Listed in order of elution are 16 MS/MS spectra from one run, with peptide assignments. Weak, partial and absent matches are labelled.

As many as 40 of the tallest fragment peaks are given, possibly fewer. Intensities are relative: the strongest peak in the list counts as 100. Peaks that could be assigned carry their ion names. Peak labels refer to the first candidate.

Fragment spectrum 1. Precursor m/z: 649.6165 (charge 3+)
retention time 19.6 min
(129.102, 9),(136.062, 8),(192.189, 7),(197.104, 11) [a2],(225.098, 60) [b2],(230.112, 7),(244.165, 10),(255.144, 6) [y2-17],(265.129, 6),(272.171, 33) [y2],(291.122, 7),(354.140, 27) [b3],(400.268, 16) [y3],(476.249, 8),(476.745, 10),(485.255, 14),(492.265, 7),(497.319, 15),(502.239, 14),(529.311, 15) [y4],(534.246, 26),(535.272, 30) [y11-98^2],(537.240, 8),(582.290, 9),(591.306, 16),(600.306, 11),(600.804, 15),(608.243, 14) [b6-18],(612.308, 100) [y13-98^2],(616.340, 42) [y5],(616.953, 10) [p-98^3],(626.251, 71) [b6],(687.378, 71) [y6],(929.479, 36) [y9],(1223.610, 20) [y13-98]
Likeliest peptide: SHESNAPGS(ph)AGGQASEKPR
How sure: near certain, 99%
Formula: C74H120N27O33P; Taxon: Homo sapiens; Observed mass: 1945.828 Da

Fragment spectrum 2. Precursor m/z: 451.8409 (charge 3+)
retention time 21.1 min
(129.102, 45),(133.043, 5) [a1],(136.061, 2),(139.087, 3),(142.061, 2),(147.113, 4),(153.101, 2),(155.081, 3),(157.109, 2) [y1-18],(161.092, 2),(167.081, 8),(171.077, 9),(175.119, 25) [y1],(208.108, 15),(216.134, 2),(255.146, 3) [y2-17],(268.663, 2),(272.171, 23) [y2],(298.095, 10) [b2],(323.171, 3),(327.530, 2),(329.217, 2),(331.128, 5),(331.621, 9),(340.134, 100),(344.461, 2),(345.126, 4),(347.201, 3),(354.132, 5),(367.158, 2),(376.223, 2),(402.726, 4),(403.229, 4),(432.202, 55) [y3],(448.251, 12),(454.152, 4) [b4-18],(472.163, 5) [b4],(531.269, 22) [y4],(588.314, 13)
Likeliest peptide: C(cam)HSSSS(ph)PVC(cam)PR
How sure: likely, 70%
Close rivals: C(cam)HSSS(ph)SPVC(cam)PR (long shot, 30%)
Localization is not certain.
Taxon: Homo sapiens; Observed mass: 1352.501 Da

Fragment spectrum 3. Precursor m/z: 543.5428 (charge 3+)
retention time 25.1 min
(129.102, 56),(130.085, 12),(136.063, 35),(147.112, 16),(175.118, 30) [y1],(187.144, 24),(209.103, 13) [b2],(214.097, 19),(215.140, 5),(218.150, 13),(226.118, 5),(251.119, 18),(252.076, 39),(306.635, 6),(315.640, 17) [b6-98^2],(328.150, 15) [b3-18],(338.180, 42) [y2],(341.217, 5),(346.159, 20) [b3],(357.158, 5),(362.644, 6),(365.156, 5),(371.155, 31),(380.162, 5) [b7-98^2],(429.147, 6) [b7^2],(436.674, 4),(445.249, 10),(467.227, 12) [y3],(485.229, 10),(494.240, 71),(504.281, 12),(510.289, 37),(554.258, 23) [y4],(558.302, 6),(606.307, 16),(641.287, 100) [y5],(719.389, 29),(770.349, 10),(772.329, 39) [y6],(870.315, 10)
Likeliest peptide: AHHS(ph)SQEMSSEYR
How sure: toss-up, 55%
Close rivals: AHHSS(ph)QEMSSEYR (toss-up, 45%)
Localization is not certain.
Taxon: Homo sapiens; Observed mass: 1627.607 Da

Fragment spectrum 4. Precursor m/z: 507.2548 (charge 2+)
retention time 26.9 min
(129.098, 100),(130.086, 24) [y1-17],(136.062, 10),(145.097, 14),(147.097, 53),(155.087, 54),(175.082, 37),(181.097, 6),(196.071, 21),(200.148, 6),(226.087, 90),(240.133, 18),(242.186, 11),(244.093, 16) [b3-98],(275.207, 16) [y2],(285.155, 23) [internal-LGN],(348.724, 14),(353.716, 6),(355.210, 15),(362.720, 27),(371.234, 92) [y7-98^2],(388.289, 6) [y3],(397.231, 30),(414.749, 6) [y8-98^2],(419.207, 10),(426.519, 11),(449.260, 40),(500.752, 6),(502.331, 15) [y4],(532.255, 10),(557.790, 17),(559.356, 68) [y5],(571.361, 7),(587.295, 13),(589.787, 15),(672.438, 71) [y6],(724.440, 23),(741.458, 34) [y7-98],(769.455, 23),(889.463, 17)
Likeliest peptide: SSS(ph)LGNLKK
How sure: very likely, 95%
Formula: C39H73N12O17P; Taxon: Homo sapiens; Observed mass: 1012.495 Da

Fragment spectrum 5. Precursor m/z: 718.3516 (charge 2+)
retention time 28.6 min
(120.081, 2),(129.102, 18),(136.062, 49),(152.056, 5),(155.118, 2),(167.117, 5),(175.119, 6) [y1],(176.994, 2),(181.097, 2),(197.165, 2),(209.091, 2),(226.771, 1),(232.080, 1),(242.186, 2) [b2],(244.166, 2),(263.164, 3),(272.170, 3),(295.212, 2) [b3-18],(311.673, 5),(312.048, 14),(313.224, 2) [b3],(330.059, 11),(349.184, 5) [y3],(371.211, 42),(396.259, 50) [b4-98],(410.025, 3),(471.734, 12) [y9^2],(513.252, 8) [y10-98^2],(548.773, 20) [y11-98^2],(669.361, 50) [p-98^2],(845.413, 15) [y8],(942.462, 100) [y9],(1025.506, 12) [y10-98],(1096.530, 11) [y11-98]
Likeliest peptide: KLAT(ph)PPAAQESSR
How sure: near certain, 99%
Formula: C57H99N18O23P; Taxon: Homo sapiens; Observed mass: 1434.689 Da

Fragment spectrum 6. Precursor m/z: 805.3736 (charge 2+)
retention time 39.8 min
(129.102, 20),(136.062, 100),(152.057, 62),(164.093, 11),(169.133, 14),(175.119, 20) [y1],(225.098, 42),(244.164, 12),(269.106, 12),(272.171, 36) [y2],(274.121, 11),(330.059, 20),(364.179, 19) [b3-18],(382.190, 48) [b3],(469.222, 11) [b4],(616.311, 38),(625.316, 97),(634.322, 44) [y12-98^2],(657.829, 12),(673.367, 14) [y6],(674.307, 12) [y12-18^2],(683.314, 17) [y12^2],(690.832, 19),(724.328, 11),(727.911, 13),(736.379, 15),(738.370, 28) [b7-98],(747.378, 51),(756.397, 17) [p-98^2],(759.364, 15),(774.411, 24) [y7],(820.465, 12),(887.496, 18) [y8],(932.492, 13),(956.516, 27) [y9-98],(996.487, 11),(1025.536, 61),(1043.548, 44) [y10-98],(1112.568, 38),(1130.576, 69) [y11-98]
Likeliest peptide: LMHSSS(ph)LTNSSIPR
How sure: very likely, 90%
Close rivals: LMHSS(ph)SLTNSSIPR (long shot, 10%)
Localization is not certain.
Formula: C63H109N20O25PS; Taxon: Homo sapiens; Observed mass: 1608.733 Da

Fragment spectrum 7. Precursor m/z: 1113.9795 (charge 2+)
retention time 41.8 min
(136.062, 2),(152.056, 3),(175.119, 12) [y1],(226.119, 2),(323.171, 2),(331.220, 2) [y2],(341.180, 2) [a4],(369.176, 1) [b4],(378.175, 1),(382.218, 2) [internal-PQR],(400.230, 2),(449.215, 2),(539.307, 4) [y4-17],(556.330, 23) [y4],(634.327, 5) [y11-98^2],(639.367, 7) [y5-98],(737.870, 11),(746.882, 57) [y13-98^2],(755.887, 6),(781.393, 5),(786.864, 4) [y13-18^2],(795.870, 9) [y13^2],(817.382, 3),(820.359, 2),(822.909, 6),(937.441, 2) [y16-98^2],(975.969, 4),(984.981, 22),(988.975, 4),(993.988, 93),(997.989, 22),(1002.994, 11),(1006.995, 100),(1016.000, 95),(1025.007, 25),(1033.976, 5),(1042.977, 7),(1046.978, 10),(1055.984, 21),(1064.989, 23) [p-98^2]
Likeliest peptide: (pyro)-QGSITS(ph)PQANEQSVT(ph)PQRR
How sure: likely, 75%
Close rivals: (pyro)-QGSITS(ph)PQANEQS(ph)VTPQRR (long shot, 5%); none of these (long shot, 20%)
Localization is not certain.
Taxon: Homo sapiens; Observed mass: 2225.944 Da

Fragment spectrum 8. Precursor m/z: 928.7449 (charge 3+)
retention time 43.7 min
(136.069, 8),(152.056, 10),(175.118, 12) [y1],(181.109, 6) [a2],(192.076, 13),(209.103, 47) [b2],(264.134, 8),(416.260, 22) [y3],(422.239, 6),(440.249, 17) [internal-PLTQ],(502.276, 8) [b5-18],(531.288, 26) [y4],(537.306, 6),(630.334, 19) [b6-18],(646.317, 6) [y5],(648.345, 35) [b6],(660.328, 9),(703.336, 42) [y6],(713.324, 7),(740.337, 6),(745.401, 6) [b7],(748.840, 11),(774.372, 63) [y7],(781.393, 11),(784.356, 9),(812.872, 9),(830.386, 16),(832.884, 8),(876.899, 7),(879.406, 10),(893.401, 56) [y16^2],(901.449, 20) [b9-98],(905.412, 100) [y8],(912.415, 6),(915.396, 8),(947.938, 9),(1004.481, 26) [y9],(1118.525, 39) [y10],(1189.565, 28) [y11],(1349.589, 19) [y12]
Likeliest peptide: AHPLTQPSS(ph)PPNQC(cam)ANVMAGDDQIR
How sure: likely, 80%
Close rivals: AHPLTQPS(ph)SPPNQC(cam)ANVMAGDDQIR (long shot, 15%)
Localization is not certain.
Taxon: Homo sapiens; Observed mass: 2783.213 Da

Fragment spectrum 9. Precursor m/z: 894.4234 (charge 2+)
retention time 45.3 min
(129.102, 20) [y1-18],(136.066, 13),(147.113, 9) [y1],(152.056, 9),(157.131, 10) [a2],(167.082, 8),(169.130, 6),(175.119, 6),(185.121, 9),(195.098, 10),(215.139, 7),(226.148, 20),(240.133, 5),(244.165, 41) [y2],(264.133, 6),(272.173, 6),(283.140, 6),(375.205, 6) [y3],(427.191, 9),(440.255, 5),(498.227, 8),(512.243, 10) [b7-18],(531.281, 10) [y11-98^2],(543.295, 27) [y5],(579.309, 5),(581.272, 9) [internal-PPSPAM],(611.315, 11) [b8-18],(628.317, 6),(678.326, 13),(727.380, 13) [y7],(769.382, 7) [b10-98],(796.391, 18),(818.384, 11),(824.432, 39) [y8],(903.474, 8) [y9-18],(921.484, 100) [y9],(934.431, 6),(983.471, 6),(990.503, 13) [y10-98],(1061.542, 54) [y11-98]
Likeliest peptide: ALSGGGSVAS(ph)PPPSPAMPK
How sure: near certain, 99%
Formula: C74H123N20O27PS; Taxon: Homo sapiens; Observed mass: 1786.832 Da

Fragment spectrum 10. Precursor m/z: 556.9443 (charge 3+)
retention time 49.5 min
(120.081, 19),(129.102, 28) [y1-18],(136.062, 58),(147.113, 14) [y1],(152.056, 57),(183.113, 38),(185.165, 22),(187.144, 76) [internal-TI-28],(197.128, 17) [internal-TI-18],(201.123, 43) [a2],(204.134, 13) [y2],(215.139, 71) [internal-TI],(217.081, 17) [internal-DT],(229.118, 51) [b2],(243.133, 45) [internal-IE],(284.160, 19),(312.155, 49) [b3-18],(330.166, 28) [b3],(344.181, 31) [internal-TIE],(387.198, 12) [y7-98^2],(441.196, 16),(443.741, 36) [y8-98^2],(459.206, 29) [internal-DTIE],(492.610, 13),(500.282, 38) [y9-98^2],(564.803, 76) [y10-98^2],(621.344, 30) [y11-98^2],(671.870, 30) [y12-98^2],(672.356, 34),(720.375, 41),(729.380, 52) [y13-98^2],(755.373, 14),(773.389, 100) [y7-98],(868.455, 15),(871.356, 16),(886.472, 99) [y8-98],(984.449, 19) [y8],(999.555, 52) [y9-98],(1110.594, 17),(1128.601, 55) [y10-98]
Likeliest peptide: IDTIEIITDRQS(ph)GK
How sure: very likely, 85%
Close rivals: IDTIEIIT(ph)DRQSGK (long shot, 15%)
Localization is not certain.
Formula: C67H118N19O28P; Taxon: Homo sapiens; Observed mass: 1667.811 Da

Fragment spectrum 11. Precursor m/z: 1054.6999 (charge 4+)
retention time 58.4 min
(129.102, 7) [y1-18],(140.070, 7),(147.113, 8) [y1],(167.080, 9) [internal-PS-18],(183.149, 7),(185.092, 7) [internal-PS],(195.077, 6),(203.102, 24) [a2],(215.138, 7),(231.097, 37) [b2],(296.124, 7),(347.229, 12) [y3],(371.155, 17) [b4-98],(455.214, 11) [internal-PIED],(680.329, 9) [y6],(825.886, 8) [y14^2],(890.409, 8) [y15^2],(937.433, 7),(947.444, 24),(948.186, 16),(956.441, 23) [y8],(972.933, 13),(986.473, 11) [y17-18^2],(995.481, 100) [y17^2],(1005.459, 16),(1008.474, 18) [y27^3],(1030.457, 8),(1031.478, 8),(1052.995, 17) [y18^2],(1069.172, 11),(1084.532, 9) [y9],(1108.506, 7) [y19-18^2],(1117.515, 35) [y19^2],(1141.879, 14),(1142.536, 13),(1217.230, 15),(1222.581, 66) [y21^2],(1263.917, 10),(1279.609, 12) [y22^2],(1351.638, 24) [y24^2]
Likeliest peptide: TEAS(ph)PESMLS(ph)PSHGSNPIEDPLEAETQHKFEMSDSLK
How sure: toss-up, 60%
Close rivals: TEAS(ph)PES(ph)MLSPSHGSNPIEDPLEAETQHKFEMSDSLK (long shot, 10%); TEAS(ph)PESMLSPS(ph)HGSNPIEDPLEAETQHKFEMSDSLK (long shot, 5%); none of these (long shot, 25%)
Localization is not certain.
Observed mass: 4214.770 Da

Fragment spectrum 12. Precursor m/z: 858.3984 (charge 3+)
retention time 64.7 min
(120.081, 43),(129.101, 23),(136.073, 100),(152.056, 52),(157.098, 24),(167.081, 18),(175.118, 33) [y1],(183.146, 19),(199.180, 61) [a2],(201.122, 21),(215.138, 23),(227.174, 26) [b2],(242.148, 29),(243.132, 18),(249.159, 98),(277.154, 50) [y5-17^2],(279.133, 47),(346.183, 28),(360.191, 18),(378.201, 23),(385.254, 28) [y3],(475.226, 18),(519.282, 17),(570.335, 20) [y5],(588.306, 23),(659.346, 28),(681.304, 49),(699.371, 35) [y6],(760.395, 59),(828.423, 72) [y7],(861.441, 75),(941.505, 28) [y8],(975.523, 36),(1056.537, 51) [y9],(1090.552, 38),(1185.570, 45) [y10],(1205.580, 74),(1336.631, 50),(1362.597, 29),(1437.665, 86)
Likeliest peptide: LIS(ph)QRSS(ph)LETLEDIEENAPLR
How sure: long shot, 25%
Close rivals: LISQRS(ph)S(ph)LETLEDIEENAPLR (long shot, 20%); LIS(ph)QRS(ph)SLETLEDIEENAPLR (long shot, 15%); LISQRSS(ph)LET(ph)LEDIEENAPLR (long shot, 10%); none of these (long shot, 30%)
Localization is not certain.
Observed mass: 2572.173 Da
Looks chimeric with: YLTMDDLTTALEGNR/2 at m/z 856.91, with 346.183 [y3], 378.201 [b3], 475.226 [y4], 588.306 [y5], 659.346 [y6], 760.395 [y7], 861.441 [y8]

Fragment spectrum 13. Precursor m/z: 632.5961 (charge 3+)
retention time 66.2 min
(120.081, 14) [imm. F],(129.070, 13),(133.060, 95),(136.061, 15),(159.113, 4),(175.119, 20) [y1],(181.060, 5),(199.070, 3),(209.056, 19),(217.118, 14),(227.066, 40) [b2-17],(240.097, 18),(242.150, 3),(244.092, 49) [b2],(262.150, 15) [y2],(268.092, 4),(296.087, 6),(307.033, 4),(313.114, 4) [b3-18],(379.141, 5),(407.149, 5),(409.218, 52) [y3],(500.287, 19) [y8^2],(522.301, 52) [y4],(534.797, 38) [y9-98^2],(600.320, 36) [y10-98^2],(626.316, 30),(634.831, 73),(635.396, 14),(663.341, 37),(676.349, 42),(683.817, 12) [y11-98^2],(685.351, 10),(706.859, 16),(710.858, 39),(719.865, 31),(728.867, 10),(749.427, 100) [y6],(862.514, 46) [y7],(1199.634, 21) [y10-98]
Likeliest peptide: DQSTS(ph)MS(ph)HINLLFSR
How sure: likely, 65%
Close rivals: DQS(ph)TSMS(ph)HINLLFSR (long shot, 25%); DQST(ph)SMS(ph)HINLLFSR (long shot, 5%)
Localization is not certain.
Taxon: Homo sapiens; Observed mass: 1894.766 Da

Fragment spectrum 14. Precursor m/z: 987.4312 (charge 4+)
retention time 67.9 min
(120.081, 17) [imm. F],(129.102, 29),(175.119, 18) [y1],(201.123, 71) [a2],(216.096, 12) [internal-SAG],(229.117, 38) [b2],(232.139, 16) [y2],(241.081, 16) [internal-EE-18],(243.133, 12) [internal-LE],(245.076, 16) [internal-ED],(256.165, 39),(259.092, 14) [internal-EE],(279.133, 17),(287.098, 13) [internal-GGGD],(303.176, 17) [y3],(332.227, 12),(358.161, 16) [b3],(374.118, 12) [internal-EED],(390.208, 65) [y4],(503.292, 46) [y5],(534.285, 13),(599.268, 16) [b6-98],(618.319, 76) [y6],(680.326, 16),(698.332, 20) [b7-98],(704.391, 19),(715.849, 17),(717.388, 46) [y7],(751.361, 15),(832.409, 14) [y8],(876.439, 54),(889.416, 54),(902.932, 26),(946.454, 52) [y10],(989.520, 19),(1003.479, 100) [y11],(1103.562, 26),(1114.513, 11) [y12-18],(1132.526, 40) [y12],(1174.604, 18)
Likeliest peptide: DLETGT(ph)VLFEIAKPC(cam)VSDQEEDEEEGGGDVDISAGR
How sure: toss-up, 45%
Close rivals: DLETGTVLFEIAKPC(cam)VS(ph)DQEEDEEEGGGDVDISAGR (long shot, 30%); DLET(ph)GTVLFEIAKPC(cam)VSDQEEDEEEGGGDVDISAGR (long shot, 15%)
Localization is not certain.
Taxon: Homo sapiens; Observed mass: 3945.696 Da

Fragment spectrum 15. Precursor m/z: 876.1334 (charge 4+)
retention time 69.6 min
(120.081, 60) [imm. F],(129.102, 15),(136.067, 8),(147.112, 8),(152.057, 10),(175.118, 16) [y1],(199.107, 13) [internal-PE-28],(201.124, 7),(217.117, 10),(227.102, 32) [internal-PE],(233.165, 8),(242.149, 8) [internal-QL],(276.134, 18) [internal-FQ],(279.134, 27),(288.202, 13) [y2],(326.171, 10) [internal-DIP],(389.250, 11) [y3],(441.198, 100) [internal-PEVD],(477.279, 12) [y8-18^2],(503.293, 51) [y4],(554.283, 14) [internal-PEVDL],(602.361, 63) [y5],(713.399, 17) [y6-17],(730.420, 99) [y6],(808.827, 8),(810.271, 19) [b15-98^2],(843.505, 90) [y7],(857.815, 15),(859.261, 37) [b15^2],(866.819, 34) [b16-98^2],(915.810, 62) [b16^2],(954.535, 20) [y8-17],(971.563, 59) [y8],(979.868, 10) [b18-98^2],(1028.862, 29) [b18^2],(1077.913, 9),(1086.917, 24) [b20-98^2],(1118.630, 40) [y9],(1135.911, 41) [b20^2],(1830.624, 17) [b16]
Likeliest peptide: KTS(ph)DDGGDS(ph)PEHDTDIPEVDLFQLQVNTLR
How sure: toss-up, 45%
Close rivals: KT(ph)SDDGGDS(ph)PEHDTDIPEVDLFQLQVNTLR (long shot, 30%); KTSDDGGDS(ph)PEHDT(ph)DIPEVDLFQLQVNTLR (long shot, 5%); KT(ph)S(ph)DDGGDSPEHDTDIPEVDLFQLQVNTLR (long shot, 5%); none of these (long shot, 15%)
Localization is not certain.
Taxon: Homo sapiens; Observed mass: 3500.504 Da

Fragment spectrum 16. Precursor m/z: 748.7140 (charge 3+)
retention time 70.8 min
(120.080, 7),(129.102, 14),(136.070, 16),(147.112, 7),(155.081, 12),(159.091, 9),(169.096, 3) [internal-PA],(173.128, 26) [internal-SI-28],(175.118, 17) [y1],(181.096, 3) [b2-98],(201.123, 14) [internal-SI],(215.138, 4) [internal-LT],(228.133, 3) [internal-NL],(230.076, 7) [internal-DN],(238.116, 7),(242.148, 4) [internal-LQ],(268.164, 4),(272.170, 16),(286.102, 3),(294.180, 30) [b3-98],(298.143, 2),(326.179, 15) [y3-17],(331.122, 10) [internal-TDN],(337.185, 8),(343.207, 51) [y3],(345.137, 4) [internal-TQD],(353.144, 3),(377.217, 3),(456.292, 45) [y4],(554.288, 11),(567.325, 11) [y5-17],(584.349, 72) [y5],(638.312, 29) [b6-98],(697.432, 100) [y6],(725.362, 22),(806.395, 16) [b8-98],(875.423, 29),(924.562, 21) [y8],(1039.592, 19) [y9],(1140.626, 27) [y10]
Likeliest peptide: T(ph)PLTQDPASITDNLLQLPAR
How sure: very likely, 95%
Formula: C94H159N26O35P; Taxon: Homo sapiens; Observed mass: 2243.120 Da

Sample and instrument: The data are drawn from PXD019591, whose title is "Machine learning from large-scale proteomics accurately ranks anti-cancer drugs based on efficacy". Organism: Homo sapiens. Experimental condition: material: cancer cell line. For digestion, trypsin was used. Instrument: Q Exactive Plus.